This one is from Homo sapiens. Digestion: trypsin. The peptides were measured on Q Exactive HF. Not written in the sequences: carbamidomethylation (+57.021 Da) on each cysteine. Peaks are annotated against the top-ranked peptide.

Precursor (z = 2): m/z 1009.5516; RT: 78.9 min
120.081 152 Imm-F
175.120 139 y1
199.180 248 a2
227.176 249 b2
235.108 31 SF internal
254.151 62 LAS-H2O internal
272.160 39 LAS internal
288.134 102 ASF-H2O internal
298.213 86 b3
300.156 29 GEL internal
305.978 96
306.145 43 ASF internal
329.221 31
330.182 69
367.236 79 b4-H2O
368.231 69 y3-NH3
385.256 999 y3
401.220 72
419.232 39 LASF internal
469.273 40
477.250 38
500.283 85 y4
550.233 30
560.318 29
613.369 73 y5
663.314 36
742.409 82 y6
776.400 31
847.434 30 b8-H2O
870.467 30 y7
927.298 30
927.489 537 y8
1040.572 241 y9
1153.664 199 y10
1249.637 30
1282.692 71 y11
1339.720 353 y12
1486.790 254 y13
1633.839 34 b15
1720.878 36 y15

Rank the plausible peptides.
{"ILASFFGELLGQEIDPLR": "99%"}

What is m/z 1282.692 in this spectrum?
m/z 1282.692, ion y11, the last 11 residues (ELLGQEIDPLR), charge 1+.

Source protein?
Kynurenine--oxoglutarate transaminase 1 (KYAT1, Q16773), residues 75 to 92.

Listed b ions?
b2, b3 and b15.